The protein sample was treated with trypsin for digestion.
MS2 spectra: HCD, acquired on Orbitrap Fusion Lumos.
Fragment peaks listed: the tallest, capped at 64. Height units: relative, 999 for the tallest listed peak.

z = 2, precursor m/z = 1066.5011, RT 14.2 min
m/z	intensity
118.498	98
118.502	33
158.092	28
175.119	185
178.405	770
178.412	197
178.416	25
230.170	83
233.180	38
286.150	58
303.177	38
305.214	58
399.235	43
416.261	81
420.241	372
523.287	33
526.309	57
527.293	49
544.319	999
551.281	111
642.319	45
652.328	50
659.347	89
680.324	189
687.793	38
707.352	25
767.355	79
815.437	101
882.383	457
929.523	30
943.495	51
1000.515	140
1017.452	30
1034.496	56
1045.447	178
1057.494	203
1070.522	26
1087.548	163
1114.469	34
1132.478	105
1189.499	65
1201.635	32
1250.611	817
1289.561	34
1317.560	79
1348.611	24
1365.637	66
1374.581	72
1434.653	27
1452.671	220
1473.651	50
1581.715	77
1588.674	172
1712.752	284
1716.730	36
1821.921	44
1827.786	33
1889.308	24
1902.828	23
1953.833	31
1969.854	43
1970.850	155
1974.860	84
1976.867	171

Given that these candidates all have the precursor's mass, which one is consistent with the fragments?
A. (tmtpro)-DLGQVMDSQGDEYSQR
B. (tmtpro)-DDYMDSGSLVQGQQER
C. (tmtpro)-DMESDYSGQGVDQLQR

Select C ((tmtpro)-DMESDYSGQGVDQLQR). The counts of b and y ions that match are 4 for A, 6 for B and 27 for C.

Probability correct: 99%
Fragment assignments: y1-NH3 at 158.092, y1 at 175.119, y2-NH3 at 286.150, y2 at 303.177, cleaved tag at 305.214, y3-NH3 at 399.235, y3 at 416.261, b1 at 420.241, a2 at 523.287, y4-H2O at 526.309, y4-NH3 at 527.293, y4 at 544.319, b2 at 551.281, y5-NH3 at 642.319, a3 at 652.328, y5 at 659.347, b3 at 680.324, b4 at 767.355, y7 at 815.437, b5 at 882.383, y8 at 943.495, y9 at 1000.515, a6 at 1017.452, b6 at 1045.447, precursor-H2O++ at 1057.494, y10-NH3 at 1070.522, y10 at 1087.548, b7-H2O at 1114.469, b7 at 1132.478, b8 at 1189.499, y11 at 1250.611, a9 at 1289.561, b9 at 1317.560, y12-NH3 at 1348.611, y12 at 1365.637, b10 at 1374.581, y13-H2O at 1434.653, y13 at 1452.671, b11 at 1473.651, y14 at 1581.715, b12 at 1588.674, y15 at 1712.752, b13 at 1716.730